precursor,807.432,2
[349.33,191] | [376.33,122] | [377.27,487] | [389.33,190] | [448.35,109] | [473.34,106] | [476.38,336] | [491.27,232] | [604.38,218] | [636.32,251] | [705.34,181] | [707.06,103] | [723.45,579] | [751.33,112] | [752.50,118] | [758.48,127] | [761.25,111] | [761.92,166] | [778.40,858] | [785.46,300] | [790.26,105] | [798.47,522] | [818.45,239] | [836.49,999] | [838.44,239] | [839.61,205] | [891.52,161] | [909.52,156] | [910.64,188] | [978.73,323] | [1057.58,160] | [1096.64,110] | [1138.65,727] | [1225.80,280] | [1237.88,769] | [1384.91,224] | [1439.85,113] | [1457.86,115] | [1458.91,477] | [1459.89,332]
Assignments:
349.33,a1
377.27,b1
389.33,y3
448.35,a2
476.38,b2
636.32,b3
705.34,b4-H2O
723.45,b4
778.40,y6
798.47,parent-H2O^2
818.45,b5-H2O
836.49,b5
891.52,y7
978.73,y8
1096.64,b7
1138.65,y9
1225.80,b8
1237.88,y10
1439.85,b10
Possible identities:
1. (tmt)-FVC(cam)SIPYETIR, secure
Mods: a TMT 6/10/11-plex tag on the N-terminus and carbamidomethylation on C3
Explained intensity: 65%
Bond coverage: 8 of 10
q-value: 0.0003
Protein: DNA2/NAM7 helicase helicase domain-containing protein (PAPYR_4794, A0ABQ8UPK2)
Protein positions: 135-145
Protein's organism: Paratrimastix pyriformis
Measured neutral mass: 1612.849 Da

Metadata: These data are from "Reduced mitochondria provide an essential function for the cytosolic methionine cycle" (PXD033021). Sampled organism(s): Paratrimastix pyriformis. The sample: material: cells; tmt channels: differential centrifugation subcellular fractions (LOPIT). The digestion used trypsin. Acquisition details: instrument Orbitrap Fusion, fragmentation CID. Fragment tolerance: 0.5 m/z.